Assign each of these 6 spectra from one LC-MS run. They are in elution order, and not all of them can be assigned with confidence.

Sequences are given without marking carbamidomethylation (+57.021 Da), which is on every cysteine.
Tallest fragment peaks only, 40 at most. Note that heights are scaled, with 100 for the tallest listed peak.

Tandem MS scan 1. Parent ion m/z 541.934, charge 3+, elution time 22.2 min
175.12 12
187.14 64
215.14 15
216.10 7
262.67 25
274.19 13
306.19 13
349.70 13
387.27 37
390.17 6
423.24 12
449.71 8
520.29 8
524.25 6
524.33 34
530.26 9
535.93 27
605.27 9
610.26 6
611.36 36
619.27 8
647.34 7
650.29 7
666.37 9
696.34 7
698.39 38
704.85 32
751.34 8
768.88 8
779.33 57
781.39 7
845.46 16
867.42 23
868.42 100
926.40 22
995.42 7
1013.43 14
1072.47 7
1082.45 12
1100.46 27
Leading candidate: SQDRYEFSSHIVR
Match confidence: secure, 99%
What each peak is:
175.12 12 y1
187.14 64 ?
215.14 15 ?
216.10 7 b2
262.67 25 y4++
274.19 13 y2
306.19 13 y5++
349.70 13 y6++
387.27 37 y3
390.17 6 b6++
423.24 12 y7++
449.71 8 ?
520.29 8 ?
524.25 6 ?
524.33 34 y4
530.26 9 ?
535.93 27 prec-H2O+++
605.27 9 ?
610.26 6 b10-H2O++
611.36 36 y5
619.27 8 b10++
647.34 7 y10++
650.29 7 b5
666.37 9 ?
696.34 7 y11-NH3++
698.39 38 y6
704.85 32 y11++
751.34 8 a6
768.88 8 y12++
779.33 57 b6
781.39 7 ?
845.46 16 y7
867.42 23 ?
868.42 100 ?
926.40 22 b7
995.42 7 b8-H2O
1013.43 14 b8
1072.47 7 a9
1082.45 12 b9-H2O
1100.46 27 b9

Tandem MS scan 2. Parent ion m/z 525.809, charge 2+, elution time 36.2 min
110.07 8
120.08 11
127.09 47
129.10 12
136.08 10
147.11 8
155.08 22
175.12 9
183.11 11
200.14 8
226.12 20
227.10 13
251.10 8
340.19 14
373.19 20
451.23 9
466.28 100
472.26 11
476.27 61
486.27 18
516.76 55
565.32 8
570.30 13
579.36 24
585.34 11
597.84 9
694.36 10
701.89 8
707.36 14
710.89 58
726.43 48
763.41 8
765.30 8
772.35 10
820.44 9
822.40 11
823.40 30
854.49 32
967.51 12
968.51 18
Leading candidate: VPQFIPPPR
Match confidence: secure, 99%
What each peak is:
110.07 8 ?
120.08 11 immonium F
127.09 47 ?
129.10 12 ?
136.08 10 ?
147.11 8 ?
155.08 22 ?
175.12 9 y1
183.11 11 ?
200.14 8 ?
226.12 20 ?
227.10 13 ?
251.10 8 ?
340.19 14 ?
373.19 20 internal-PQF
451.23 9 ?
466.28 100 y4
472.26 11 b4
476.27 61 y8++
486.27 18 internal-PQFI
516.76 55 ?
565.32 8 ?
570.30 13 ?
579.36 24 y5
585.34 11 b5
597.84 9 ?
694.36 10 ?
701.89 8 ?
707.36 14 ?
710.89 58 ?
726.43 48 y6
763.41 8 ?
765.30 8 ?
772.35 10 ?
820.44 9 ?
822.40 11 ?
823.40 30 ?
854.49 32 y7
967.51 12 ?
968.51 18 ?

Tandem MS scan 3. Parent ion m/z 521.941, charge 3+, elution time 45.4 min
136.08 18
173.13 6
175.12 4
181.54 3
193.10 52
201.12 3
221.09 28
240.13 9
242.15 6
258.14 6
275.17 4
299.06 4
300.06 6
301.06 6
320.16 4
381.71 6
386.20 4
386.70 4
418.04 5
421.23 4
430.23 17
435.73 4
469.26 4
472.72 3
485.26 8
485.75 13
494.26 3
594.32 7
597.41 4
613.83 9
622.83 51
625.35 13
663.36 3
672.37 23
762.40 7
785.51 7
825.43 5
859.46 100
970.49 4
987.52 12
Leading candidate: GYVGSIQPHGVFFR
Match confidence: secure, 99%
What each peak is:
136.08 18 immonium Y
173.13 6 internal-SI-CO
175.12 4 y1
181.54 3 ?
193.10 52 a2
201.12 3 internal-SI
221.09 28 b2
240.13 9 internal-GSI-H2O
242.15 6 internal-IQ
258.14 6 internal-GSI
275.17 4 ?
299.06 4 ?
300.06 6 ?
301.06 6 ?
320.16 4 b3
381.71 6 y6++
386.20 4 internal-GSIQ
386.70 4 ?
418.04 5 ?
421.23 4 ?
430.23 17 y7++
435.73 4 ?
469.26 4 y3
472.72 3 ?
485.26 8 ?
485.75 13 y8-NH3++
494.26 3 y8++
594.32 7 y10++
597.41 4 ?
613.83 9 y11-H2O++
622.83 51 y11++
625.35 13 y5
663.36 3 y12-H2O++
672.37 23 y12++
762.40 7 y6
785.51 7 ?
825.43 5 ?
859.46 100 y7
970.49 4 y8-NH3
987.52 12 y8

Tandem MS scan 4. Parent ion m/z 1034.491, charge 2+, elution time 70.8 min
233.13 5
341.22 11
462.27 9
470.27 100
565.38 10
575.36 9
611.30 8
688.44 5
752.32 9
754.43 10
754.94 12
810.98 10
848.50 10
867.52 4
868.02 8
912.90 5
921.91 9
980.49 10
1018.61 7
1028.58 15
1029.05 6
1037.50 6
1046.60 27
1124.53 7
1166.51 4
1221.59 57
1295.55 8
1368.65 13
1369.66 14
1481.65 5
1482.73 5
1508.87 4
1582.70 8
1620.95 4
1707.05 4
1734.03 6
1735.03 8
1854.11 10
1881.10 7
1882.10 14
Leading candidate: LIPYTSVEDFDWCTPPK
Match confidence: uncertain, 60%
What each peak is:
233.13 5 ?
341.22 11 y3
462.27 9 ?
470.27 100 ?
565.38 10 ?
575.36 9 ?
611.30 8 ?
688.44 5 ?
752.32 9 ?
754.43 10 ?
754.94 12 ?
810.98 10 ?
848.50 10 ?
867.52 4 ?
868.02 8 ?
912.90 5 y15-NH3++
921.91 9 ?
980.49 10 ?
1018.61 7 ?
1028.58 15 ?
1029.05 6 ?
1037.50 6 ?
1046.60 27 ?
1124.53 7 ?
1166.51 4 ?
1221.59 57 ?
1295.55 8 ?
1368.65 13 ?
1369.66 14 ?
1481.65 5 ?
1482.73 5 ?
1508.87 4 ?
1582.70 8 ?
1620.95 4 ?
1707.05 4 ?
1734.03 6 ?
1735.03 8 ?
1854.11 10 ?
1881.10 7 ?
1882.10 14 ?
Probably mixed in: VRPVLPGEPTPPPGLLLFPSGPGGPSDPPTR (3+, m/z 1034.56): 470.27: y4; 565.38: b5; 848.50: b8; 1037.50: y11; 1046.60: b10; 1124.53: y12; 1221.59: y13; 1368.65: y14; 1620.95: b16; 1734.03: b17; 1881.10: b18

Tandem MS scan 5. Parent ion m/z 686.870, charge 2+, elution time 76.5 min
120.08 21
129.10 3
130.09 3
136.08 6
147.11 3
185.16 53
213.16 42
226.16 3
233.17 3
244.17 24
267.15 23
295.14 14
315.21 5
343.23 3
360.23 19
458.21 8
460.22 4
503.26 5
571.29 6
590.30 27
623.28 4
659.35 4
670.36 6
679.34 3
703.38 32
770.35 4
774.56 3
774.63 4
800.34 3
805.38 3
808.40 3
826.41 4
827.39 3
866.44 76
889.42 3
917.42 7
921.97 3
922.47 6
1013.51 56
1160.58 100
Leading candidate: VIFFYLSCVPK
Match confidence: secure, 99%
What each peak is:
120.08 21 immonium F
129.10 3 y1-H2O
130.09 3 y1-NH3
136.08 6 immonium Y
147.11 3 y1
185.16 53 a2
213.16 42 b2
226.16 3 y2-H2O
233.17 3 ?
244.17 24 y2
267.15 23 internal-FF-CO
295.14 14 internal-FF
315.21 5 ?
343.23 3 y3
360.23 19 b3
458.21 8 internal-FFY
460.22 4 internal-LSCV
503.26 5 y4
571.29 6 internal-IFFY
590.30 27 y5
623.28 4 ?
659.35 4 ?
670.36 6 b5
679.34 3 ?
703.38 32 y6
770.35 4 ?
774.56 3 ?
774.63 4 ?
800.34 3 ?
805.38 3 ?
808.40 3 ?
826.41 4 ?
827.39 3 ?
866.44 76 y7
889.42 3 ?
917.42 7 ?
921.97 3 ?
922.47 6 ?
1013.51 56 y8
1160.58 100 y9

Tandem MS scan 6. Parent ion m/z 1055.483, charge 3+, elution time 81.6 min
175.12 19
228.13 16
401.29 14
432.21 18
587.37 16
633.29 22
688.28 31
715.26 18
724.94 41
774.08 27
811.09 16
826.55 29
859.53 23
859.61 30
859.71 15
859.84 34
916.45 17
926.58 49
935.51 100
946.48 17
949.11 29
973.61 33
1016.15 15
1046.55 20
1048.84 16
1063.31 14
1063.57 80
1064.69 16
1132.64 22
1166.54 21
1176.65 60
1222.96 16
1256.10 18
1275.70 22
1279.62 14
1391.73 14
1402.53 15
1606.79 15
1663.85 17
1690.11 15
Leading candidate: DGEEKEPPM(+15.99)EEDVGDTDVLQGYQWLLR
Match confidence: probable, 90%
What each peak is:
175.12 19 y1
228.13 16 ?
401.29 14 y3
432.21 18 ?
587.37 16 y4
633.29 22 ?
688.28 31 b6
715.26 18 internal-PPM(+15.99)EED
724.94 41 ?
774.08 27 ?
811.09 16 ?
826.55 29 ?
859.53 23 ?
859.61 30 ?
859.71 15 ?
859.84 34 ?
916.45 17 ?
926.58 49 ?
935.51 100 y7
946.48 17 ?
949.11 29 ?
973.61 33 ?
1016.15 15 ?
1046.55 20 y8-NH3
1048.84 16 ?
1063.31 14 ?
1063.57 80 y8
1064.69 16 ?
1132.64 22 ?
1166.54 21 ?
1176.65 60 y9
1222.96 16 ?
1256.10 18 ?
1275.70 22 ?
1279.62 14 ?
1391.73 14 ?
1402.53 15 b12
1606.79 15 ?
1663.85 17 y14
1690.11 15 ?

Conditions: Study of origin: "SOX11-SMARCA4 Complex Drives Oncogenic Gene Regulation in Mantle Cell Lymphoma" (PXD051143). The sample under study is from Homo sapiens. Experimental condition: strain: JVM2; material: nuclear protein extract; genotype: BioID2-SOX11 fusion; treatment: doxycycline 0.1 ug/mL and biotin 50 uM; time: 24 h; extract: streptavidin pull-down of biotinylated proteins. The protease here was trypsin. Spectra were recorded on Orbitrap Fusion Lumos using HCD fragmentation.